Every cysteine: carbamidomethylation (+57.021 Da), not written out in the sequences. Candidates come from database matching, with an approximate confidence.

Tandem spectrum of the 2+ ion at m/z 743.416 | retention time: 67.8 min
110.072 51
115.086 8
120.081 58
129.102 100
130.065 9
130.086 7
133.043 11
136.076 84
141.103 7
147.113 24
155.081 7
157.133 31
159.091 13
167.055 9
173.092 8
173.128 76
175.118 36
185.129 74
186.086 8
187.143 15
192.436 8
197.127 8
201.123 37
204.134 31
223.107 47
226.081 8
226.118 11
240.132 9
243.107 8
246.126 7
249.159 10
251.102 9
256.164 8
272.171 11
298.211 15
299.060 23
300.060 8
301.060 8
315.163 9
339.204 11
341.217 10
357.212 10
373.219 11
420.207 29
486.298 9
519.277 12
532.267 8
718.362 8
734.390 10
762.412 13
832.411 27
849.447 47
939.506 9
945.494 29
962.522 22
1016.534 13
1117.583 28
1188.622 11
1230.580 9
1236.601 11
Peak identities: y1 (147.11) | y2 (204.13) | y4 (420.21) | y5 (519.28) | y7 (718.36) | y8 (832.41) | y9 (945.49) | y10 (1016.53) | y11 (1117.58) | y12 (1188.62) | b2 (185.13) | b3 (298.21) | y1-H2O (129.10) | y1-NH3 (130.09) | y3-H2O (315.16) | a2 (157.13) | int. AIA (256.16) | int. AIAT (357.21)
Potential peptides: {"IAIATALNQAVSEGK": 0.99}
Modifications: none
Molecular formula: C64H112N18O22
Theoretical neutral mass: 1484.8199 Da
Bond coverage: 11 of 14
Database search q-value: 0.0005
Order not shown by the fragments: I1-A2, Q9-A10, S12-E13

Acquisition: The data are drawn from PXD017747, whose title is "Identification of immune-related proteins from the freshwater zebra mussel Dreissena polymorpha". The sample was taken from Dreissena polymorpha. Digestion enzyme: trypsin. Run on Q Exactive HF.